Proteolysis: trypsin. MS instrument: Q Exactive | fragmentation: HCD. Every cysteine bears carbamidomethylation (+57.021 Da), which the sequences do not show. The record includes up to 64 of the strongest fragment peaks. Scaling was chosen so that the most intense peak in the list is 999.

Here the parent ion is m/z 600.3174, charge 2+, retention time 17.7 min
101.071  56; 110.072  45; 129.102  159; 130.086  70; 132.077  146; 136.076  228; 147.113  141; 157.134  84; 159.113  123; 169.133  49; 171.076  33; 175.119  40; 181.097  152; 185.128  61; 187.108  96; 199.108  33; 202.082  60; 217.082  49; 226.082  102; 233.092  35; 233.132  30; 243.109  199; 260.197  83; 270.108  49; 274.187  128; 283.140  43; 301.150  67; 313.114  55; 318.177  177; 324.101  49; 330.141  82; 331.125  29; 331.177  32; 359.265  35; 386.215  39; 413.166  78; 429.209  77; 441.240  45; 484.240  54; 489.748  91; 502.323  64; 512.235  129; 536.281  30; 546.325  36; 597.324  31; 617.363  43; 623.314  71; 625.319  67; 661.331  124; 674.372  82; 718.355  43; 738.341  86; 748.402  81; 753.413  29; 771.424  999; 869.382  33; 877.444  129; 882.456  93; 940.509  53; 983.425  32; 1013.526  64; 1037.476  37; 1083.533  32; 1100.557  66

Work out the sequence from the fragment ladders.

Precursor m/z 600.3174, charge 2+, neutral mass 1198.620 Da.

We read the y series from the C-terminus, starting from water plus a proton (19.018):
y1 147.113: +128.095 = K
y2 260.197: +113.084 = L/I
y4 502.323: +242.126 = a gap that could be E + L/I, or K + N
y6 674.372: +172.049 = a gap that could be D + G
y7 771.424: +97.052 = P
y9 1013.526: +242.102 = a gap that could be N + Q
y10 1100.557: +87.031 = S
MH+ - last y ion: 99.07 = V

b ions in order from the N-terminus, measured from a proton (1.007):
b2 187.108: +186.101 = a gap that could be S + V
b3 301.150: +114.042 = N
b4 429.209: +128.059 = Q

Together the steps give VSNQP[172.049 Da][242.126 Da]LK, with each open stretch written as its mass. Any L could be I.

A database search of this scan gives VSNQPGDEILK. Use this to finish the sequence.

172.049: GD, 172.048 by calculation
242.126: EI, 242.127 by calculation
The whole peptide comes to 1198.619 Da, against 1198.620 measured.

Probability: 99%
Peak identities: 147.11 [y1]; 260.20 [y2]; 502.32 [y4]; 674.37 [y6]; 771.42 [y7]; 386.22 [y7^2]; 1013.53 [y9]; 1100.56 [y10]; 187.11 [b2]; 301.15 [b3]; 429.21 [b4]; 129.10 [y1-18]; 130.09 [y1-17]; 753.41 [y7-18]; 882.46 [y8-17]; 441.24 [y8-18^2]; 1083.53 [y10-17]; 283.14 [b3-18]; 159.11 [a2]; 270.11 [PGD internal]; 330.14 [SNQ internal]; 512.24 [PGDEI internal]; 625.32 [PGDEIL internal]; 101.07 [Q immonium]
Apparently also in the isolation window: TDNMDYADVR/2 at m/z 600.25, with 175.12 [y1]; 217.08 [b2]; 274.19 [y2]; 331.13 [b3]; 623.31 [y5]; 738.34 [y6]; 869.38 [y7]; 983.43 [y8]